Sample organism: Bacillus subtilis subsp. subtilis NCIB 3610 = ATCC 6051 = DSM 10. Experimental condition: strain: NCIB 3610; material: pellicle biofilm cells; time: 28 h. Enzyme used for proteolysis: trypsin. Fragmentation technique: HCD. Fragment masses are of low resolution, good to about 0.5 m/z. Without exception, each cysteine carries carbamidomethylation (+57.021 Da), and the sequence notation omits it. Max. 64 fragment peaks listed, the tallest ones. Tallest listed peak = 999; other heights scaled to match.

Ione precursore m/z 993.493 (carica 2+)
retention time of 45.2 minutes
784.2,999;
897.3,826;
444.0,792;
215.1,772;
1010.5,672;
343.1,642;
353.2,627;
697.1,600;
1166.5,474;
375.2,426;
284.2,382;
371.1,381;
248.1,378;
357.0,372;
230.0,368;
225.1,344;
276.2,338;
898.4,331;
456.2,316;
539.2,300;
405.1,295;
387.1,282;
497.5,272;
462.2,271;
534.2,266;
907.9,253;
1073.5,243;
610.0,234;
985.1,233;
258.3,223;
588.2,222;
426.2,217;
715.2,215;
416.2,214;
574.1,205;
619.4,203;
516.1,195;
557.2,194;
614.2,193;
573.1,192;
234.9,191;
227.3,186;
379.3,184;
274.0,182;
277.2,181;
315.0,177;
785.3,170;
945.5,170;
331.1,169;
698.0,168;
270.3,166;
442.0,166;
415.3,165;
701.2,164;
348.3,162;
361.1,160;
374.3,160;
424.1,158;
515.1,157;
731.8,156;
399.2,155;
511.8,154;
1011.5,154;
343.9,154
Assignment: TLCSIGTSGVILSYEEEK - 0.99
Chemical formula: C85H140N20O32S
Matched intensity: 44%
Cleavages seen: 11 of 17
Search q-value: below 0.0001
Source protein: Xylulose kinase (xylB, P39211)
Position in protein: 255-272
Organism: Bacillus subtilis
Fragment assignments: 784.2 = y6 | 897.3 = y7 | 444.0 = b4-18 | 215.1 = b2 | 1010.5 = y8 | 697.1 = y5 | 1166.5 = y10 | 375.2 = b3 | 276.2 = y2 | 898.4 = y7+i | 405.1 = y3 | 387.1 = y3-18 | 462.2 = b4 | 534.2 = y4 | 516.1 = y4-18 | 557.2 = b5-18 | 614.2 = b6-18 | 785.3 = y6+i | 698.0 = y5+i | 1011.5 = y8+i